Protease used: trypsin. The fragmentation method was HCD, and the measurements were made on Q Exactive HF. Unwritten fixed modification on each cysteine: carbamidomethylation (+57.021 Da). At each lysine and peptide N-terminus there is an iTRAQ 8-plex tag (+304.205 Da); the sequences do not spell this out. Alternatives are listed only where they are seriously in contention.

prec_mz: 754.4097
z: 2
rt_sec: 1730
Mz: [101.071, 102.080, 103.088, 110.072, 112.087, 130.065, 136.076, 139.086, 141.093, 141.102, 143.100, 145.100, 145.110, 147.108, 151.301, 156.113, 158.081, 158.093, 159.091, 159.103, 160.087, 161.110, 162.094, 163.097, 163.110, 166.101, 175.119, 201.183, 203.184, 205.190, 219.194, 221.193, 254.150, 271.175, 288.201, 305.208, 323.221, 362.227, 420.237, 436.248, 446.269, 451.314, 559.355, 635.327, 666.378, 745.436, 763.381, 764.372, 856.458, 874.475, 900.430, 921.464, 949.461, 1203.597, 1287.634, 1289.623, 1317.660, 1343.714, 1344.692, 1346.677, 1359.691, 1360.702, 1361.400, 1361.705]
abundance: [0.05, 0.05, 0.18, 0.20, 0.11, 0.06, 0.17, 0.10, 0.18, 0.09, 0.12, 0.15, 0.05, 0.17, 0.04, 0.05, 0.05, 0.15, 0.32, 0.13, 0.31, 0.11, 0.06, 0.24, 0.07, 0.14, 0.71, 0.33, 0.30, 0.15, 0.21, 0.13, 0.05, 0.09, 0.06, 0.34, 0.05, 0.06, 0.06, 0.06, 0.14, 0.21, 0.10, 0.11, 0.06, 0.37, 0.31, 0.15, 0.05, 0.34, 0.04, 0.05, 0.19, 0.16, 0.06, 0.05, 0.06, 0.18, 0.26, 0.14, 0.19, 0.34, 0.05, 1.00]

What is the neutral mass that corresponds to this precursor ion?
Subtract 1.00728 from the m/z and multiply the result by 2: 1506.805 Da.

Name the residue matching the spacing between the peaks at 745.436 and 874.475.
The residue matching the gap of 129.039 is glutamate (E), residue mass 129.043.

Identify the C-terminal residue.
It is arginine (R).

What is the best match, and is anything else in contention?
GTGNEWIGTLR (0.99)

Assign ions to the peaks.
immonium R-NH3 = 112.09, y1-NH3 = 158.09, immonium W = 159.09, y1 = 175.12, y2-NH3 = 271.18, y2 = 288.20, y4 = 446.27, y5 = 559.36, y6 = 745.44, b5 = 763.38, y7-H2O = 856.46, y7 = 874.48, a6 = 921.46, b6 = 949.46, b9-NH3 = 1203.60

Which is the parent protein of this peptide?
Porin type major outer membrane protein (MAE_06090, B0JPC0), residues 601 to 611.